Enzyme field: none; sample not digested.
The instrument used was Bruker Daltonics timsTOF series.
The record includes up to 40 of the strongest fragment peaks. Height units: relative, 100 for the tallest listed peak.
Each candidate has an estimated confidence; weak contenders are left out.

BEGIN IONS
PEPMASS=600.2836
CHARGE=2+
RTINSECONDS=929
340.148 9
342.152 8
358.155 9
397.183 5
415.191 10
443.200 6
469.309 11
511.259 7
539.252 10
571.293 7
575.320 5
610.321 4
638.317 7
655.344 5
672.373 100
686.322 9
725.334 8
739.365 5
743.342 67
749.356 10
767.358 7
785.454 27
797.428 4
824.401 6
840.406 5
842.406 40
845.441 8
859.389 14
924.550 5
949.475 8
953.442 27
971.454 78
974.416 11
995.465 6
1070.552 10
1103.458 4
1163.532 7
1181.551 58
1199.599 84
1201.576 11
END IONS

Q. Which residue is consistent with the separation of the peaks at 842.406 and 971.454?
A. A gap of 129.048 fits glutamate (E), residue mass 129.043.

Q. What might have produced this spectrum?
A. EVEVGDKTHW, probability 0.99

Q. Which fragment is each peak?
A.
  340.148 b3-H2O+
  342.152 y2+
  358.155 b3+
  443.200 y3+
  571.293 y4+
  686.322 y5+
  725.334 y6-H2O+
  739.365 b7-H2O+
  743.342 y6+
  824.401 y7-H2O+
  840.406 b8-H2O+
  842.406 y7+
  953.442 y8-H2O+
  971.454 y8+
  995.465 b9+